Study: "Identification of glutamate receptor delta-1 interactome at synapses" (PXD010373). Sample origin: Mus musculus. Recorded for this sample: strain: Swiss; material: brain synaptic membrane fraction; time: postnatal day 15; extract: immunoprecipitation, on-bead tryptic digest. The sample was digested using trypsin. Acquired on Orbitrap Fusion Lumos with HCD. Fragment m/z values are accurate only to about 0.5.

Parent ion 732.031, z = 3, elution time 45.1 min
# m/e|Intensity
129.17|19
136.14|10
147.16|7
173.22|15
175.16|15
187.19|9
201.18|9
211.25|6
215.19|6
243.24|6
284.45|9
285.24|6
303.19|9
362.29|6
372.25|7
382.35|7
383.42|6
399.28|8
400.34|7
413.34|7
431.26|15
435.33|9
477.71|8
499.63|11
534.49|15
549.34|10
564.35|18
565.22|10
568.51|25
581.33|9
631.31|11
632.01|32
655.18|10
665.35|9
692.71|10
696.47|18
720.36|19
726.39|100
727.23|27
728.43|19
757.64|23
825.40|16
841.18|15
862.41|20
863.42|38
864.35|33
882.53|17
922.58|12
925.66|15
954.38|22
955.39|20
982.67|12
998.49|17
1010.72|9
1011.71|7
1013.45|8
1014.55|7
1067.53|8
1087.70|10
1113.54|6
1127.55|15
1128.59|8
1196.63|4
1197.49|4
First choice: QRLTQELEELEEQHQQR 99%
Formula: C90H148N30O34; Monoisotopic mass: 2193.0774 Da; Matched intensity: 36%; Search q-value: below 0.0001; Source protein: Family with sequence similarity 184, member A (Fam184a, E9PW83); Protein positions: 730-746; Taxon: Mus musculus; Measured neutral mass: 2193.071 Da; Order taken from the database: Q1-L7, Q13-H14
Ions assigned:
- y1 +R, 175.16
- y2 +Q, 303.19
- y3 +Q, 431.26
- y5 +QH, 696.47
- y6 +E, 825.40
- y7 +E, 954.38
- y7++, 477.71
- y8 +L, 1067.53
- y8++, 534.49
- y9 +E, 1196.63
- b7++, 435.33
- b8 +E, 998.49
- b9 +E, 1127.55
- b9++, 564.35
- b14++, 882.53
- b16++ +QQ, 1010.72
- precursor-H2O+++, 726.39
- b9 isotope, 1128.59